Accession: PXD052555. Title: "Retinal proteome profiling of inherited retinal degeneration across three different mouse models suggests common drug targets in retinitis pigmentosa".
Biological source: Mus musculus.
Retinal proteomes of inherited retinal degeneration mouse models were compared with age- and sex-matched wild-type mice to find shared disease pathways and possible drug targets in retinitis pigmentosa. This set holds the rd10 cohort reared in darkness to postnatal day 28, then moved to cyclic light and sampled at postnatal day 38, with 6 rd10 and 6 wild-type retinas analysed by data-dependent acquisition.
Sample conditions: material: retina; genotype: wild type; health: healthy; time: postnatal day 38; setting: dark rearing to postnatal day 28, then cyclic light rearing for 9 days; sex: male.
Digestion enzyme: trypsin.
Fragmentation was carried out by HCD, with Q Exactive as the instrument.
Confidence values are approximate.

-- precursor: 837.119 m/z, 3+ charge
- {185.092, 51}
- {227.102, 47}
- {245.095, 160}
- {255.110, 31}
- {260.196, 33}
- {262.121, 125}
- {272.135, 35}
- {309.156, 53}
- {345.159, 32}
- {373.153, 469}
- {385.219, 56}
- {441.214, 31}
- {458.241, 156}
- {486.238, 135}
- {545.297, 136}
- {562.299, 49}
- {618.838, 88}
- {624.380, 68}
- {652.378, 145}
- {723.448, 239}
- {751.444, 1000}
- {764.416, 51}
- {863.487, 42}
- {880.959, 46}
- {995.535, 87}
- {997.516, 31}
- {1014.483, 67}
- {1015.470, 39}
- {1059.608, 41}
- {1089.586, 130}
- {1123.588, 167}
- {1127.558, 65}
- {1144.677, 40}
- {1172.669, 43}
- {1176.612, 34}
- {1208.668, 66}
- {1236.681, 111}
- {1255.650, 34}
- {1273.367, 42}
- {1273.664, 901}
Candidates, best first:
1. DRIPGIVPM(ox)QIPSPEVFEDLIK 99%
Modifications: oxidation on M9; Formula: C114H185N27O34S; Calculated monoisotopic mass: 2508.3298 Da; Cleavages seen: 12 of 21; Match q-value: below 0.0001; Taxon: Mus musculus; Precursor neutral mass: 2508.335 Da
Interpreted peaks:
- {185.092, 51} (int. PS)
- {227.102, 47} (int. PE)
- {245.095, 160} (int. PM(ox))
- {255.110, 31} (b2-NH3)
- {260.196, 33} (y2)
- {262.121, 125} (?)
- {272.135, 35} (b2)
- {309.156, 53} (?)
- {345.159, 32} (?)
- {373.153, 469} (int. PM(ox)Q)
- {385.219, 56} (b3)
- {441.214, 31} (?)
- {458.241, 156} (?)
- {486.238, 135} (int. PM(ox)QI)
- {545.297, 136} (y9++)
- {562.299, 49} (b10++)
- {618.838, 88} (b11++)
- {624.380, 68} (a6)
- {652.378, 145} (b6)
- {723.448, 239} (a7)
- {751.444, 1000} (b7)
- {764.416, 51} (y6)
- {863.487, 42} (y7)
- {880.959, 46} (?)
- {995.535, 87} (b9)
- {997.516, 31} (?)
- {1014.483, 67} (?)
- {1015.470, 39} (?)
- {1059.608, 41} (?)
- {1089.586, 130} (y9)
- {1123.588, 167} (b10)
- {1127.558, 65} (?)
- {1144.677, 40} (?)
- {1172.669, 43} (b11-CH4SO)
- {1176.612, 34} (y10)
- {1208.668, 66} (?)
- {1236.681, 111} (b11)
- {1255.650, 34} (y11-H2O)
- {1273.367, 42} (?)
- {1273.664, 901} (y11)